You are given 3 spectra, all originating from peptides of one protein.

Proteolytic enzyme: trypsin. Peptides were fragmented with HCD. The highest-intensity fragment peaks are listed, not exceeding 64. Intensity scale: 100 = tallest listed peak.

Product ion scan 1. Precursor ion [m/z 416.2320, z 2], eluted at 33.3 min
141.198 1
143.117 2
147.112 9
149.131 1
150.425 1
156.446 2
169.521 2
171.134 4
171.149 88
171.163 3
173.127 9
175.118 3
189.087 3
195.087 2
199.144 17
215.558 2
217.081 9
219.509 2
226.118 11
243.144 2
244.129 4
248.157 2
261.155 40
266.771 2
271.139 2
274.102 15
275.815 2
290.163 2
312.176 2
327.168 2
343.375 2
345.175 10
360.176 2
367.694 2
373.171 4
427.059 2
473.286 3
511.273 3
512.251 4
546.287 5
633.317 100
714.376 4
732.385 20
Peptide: VVSEGVNK, 99%
Fragment ions: 147.11: y1+, 171.15: a2+, 189.09: internal SE-CO, 199.14: b2+, 217.08: internal SE, 243.14: y2-H2O+, 244.13: y2-NH3+, 261.16: y2+, 271.14: internal GVN, 274.10: internal SEG, 373.17: internal VSEG, 546.29: y5+, 633.32: y6+, 714.38: y7-H2O+, 732.39: y7+

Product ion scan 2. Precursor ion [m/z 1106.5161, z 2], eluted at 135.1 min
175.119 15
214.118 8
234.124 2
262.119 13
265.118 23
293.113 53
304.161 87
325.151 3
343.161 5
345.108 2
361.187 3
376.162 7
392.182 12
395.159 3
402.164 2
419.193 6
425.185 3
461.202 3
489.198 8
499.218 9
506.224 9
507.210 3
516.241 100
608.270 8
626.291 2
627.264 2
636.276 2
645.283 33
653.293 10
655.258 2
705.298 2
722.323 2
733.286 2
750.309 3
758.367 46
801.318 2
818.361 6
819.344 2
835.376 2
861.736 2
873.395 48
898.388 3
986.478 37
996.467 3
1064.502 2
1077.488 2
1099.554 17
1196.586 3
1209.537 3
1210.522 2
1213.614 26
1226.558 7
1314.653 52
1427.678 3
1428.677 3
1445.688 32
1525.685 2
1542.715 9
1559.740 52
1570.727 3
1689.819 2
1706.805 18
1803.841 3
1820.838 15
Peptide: YEVNFNMTNLLDLEPDER, 99%
Fragment ions: 175.12: y1+, 214.12: internal VN, 234.12: internal NF-CO, 262.12: internal NF, 265.12: a2+, 293.11: b2+, 304.16: y2+, 325.15: internal EVN-H2O, 343.16: internal EVN, 361.19: internal VNF, 376.16: internal NFN, 392.18: b3+, 402.16: y3-NH3+, 419.19: y3+, 489.20: b4-NH3+, 499.22: y4-NH3+, 506.22: b4+, 516.24: y4+, 645.28: y5+, 653.29: b5+, 750.31: b6-NH3+, 758.37: y6+, 873.40: y7+, 986.48: y8+, 1099.55: y9+, 1196.59: y10-NH3+, 1213.61: y10+, 1226.56: b10+, 1314.65: y11+, 1427.68: y12-H2O+, 1428.68: y12-NH3+, 1445.69: y12+, 1542.72: y13-NH3+, 1559.74: y13+, 1706.81: y14+, 1820.84: y15+

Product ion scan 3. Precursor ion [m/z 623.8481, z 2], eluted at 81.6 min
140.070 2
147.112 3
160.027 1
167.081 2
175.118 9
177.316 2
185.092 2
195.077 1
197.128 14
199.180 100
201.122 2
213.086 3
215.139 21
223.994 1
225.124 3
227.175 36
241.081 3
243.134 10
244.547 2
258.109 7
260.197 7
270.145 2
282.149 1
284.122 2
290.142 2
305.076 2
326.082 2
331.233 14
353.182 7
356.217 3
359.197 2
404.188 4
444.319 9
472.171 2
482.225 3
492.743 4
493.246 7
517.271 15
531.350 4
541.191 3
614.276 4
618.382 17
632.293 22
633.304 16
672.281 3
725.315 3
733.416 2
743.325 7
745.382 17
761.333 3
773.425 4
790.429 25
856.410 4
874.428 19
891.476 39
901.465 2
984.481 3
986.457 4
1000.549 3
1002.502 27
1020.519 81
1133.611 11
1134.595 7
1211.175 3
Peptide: IIETGDSSLALK, 99%
Fragment ions: 147.11: y1+, 199.18: a2+, 201.12: internal SL, 227.18: b2+, 260.20: y2+, 331.23: y3+, 356.22: b3+, 444.32: y4+, 531.35: y5+, 618.38: y6+, 790.43: y8+, 891.48: y9+, 1002.50: y10-H2O+, 1020.52: y10+, 1133.61: y11+
Likely interfering peptide: EIQEIDLNDR, charge 2, m/z 622.81; its peaks: 175.12: y1+, 243.13: b2+, 404.19: y3+, 517.27: y4+, 745.38: y6+, 874.43: y7+

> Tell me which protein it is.
Fe-S cluster assembly ATPase SufC (B9G79_17380, A0A1Z3NCL9, Bdellovibrio bacteriovorus).

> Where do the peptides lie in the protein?
YEVNFNMTNLLDLEPDER (64-81), VVSEGVNK (189-196), IIETGDSSLALK (230-241).

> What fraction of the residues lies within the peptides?
Sequence coverage is 15% (38 of 252 residues).